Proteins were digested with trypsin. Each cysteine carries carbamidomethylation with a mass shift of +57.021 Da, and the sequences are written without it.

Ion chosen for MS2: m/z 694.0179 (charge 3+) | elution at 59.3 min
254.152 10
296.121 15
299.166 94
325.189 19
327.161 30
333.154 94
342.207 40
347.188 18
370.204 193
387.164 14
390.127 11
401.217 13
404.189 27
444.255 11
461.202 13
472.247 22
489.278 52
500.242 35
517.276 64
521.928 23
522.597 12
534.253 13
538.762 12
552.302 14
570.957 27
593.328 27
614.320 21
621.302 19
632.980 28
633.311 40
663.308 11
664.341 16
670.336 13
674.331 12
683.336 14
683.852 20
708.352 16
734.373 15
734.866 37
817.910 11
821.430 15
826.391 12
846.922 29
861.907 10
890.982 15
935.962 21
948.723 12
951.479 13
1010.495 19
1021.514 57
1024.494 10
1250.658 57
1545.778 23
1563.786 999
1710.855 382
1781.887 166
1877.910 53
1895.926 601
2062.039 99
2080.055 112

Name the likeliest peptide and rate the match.
AINAFPTDTKAELDFVEAK
Match probability: 0.99

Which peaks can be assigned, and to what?
347.188 = y3 +EAK, 593.328 = y5 +FV, 708.352 = y6 +D, 821.430 = y7 +L, 1021.514 = y9 +AE, 1250.658 = y11 +TK, 683.336 = y12^2+ +D, 1563.786 = y14 +PT, 1710.855 = y15 +F, 1781.887 = y16 +A, 1895.926 = y17 +N, 299.166 = b3 +AIN, 370.204 = b4 +A, 517.276 = b5 +F, 614.320 = b6 +P, 817.910 = b15^2+, 674.331 = y12-18^2+, 1545.778 = y14-18, 846.922 = y15-18^2+, 1877.910 = y17-18, 500.242 = b5-17, 621.302 = b12-18^2+, 489.278 = a5, 2080.055 = precursor, 333.154 = int NAF, 461.202 = int FPTD

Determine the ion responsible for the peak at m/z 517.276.
The annotation at m/z 517.276 is b5, which stands for the first 5 residues (AINAF), charge 1+.